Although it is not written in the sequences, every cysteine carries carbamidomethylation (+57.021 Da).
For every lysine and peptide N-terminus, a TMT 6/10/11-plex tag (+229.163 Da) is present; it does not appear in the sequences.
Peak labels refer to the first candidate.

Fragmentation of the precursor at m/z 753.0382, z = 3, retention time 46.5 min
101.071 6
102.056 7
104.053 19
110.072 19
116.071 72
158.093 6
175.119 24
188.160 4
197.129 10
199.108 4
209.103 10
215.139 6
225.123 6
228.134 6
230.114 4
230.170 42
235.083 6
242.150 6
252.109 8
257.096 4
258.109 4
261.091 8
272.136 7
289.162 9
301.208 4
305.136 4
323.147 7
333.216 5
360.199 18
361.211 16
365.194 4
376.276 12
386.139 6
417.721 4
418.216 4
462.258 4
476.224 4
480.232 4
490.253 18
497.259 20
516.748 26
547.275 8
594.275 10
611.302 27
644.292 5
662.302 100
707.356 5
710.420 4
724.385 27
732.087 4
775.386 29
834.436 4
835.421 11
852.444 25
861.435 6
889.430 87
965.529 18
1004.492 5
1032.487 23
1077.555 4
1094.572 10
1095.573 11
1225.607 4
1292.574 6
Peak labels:
b4 662.302
b6 889.430
intact tag 230.170
b5 775.386
y6 724.385
y5 611.302
y7 852.444
y1 175.119
b7 1032.487
y4 497.259
M immonium 104.053
H immonium 110.072
y3 360.199
y8 965.529
b2 490.253
b1 361.211
y7-NH3 835.421
y9 M+1 1095.573
y9 1094.572
y5-NH3 594.275
int. HA 209.103
y2 289.162
int. NH 252.109
int. ME 261.091
b3 547.275
E immonium 102.056
y2-NH3 272.136
int. NHA 323.147
a6 861.435
b9 1292.574
int. LN 228.134
int. IQ 242.150
y1-NH3 158.093
Q immonium 101.071
y6-NH3 707.356
b4-H2O 644.292
a7 1004.492
a1 333.216
int. NE[Methyl] 258.109
y10 1225.607
y4-NH3 480.232
int. LNH 365.194
a2 462.258
int. NE[Methyl]-CO 230.114
y7-NH3 2+ 418.216
Candidate: MEGDLNE[Methyl]MEIQLNHANR
Estimated confidence: strong, 90%
Next best: n/a
Modifications: methylation on E7 | Molecular formula: C90[13C]4H154N27[15N]O32S2 | Monoisotopic mass: 2256.0830 Da | Precursor error: +4.3 ppm | Intensity explained: 79% | Cleavages seen: 16 of 16 | Neutral mass: 2256.093 Da | Order taken from the database: none

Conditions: Taxon: Mus musculus. Sample details: strain: C57BL/6 background; material: tibialis anterior muscle; health: mixed: healthy and Duchenne muscular dystrophy models; time: 80 weeks of age; multiplexed genotypes: wild type, mdx, mdx52 (3 mice each); fraction: IEF fraction 58. The peptides result from digestion with trypsin. Spectra from Q Exactive, fragmentation method HCD.